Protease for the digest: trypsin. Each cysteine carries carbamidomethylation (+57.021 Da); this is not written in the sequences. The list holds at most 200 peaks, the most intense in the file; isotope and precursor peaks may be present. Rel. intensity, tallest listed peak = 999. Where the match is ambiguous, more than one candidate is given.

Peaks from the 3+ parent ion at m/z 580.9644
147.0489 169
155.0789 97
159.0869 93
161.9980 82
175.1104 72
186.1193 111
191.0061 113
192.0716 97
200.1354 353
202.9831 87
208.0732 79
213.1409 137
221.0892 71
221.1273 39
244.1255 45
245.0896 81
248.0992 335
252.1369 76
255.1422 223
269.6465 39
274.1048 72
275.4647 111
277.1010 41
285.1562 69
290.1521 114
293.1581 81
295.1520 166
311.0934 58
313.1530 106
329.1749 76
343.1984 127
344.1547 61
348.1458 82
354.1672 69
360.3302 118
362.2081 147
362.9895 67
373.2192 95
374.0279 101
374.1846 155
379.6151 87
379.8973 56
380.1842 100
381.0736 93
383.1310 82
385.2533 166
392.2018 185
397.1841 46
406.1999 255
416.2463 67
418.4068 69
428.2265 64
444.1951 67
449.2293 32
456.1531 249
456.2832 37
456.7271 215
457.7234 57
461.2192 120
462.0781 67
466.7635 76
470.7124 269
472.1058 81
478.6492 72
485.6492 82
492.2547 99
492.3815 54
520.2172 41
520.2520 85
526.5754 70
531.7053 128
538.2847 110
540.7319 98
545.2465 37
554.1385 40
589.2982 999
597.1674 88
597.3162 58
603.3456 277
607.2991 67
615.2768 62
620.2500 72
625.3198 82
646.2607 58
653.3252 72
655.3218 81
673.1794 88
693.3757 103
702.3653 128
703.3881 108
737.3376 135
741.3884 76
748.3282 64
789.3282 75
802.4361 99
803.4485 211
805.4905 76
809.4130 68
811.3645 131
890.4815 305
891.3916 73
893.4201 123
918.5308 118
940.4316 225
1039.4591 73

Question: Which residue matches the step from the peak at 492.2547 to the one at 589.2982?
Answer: They sit 97.0435 apart, and that matches proline (P) (residue mass 97.0528).

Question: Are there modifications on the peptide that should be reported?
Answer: Nope.

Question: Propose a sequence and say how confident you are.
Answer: FRPHSWEVLPGYPR
P(correct): 99%

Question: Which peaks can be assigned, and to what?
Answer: 589.2982: y5, 470.7124: b7++, 406.1999: b6++, 940.4316: b7, 255.1422: y2-NH3, 456.7271: y8-H2O++, 295.1520: y5++, 811.3645: b6, 702.3653: y6, 343.1984: y6-NH3++, 538.2847: b4, 313.1530: b5++, 492.2547: y4, 373.2192: a3, 159.0869: immonium W, 520.2520: b8++, 625.3198: b5, 1039.4591: b8, 175.1104: y1, 607.2991: b5-H2O, 597.3162: a5, 397.1841: b6-H2O++, 269.6465: b4++

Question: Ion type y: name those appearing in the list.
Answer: y1, y4, y5 and y6.

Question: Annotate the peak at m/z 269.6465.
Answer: At m/z 269.6465: b4++, corresponding to the first 4 residues (FRPH), charge 2+.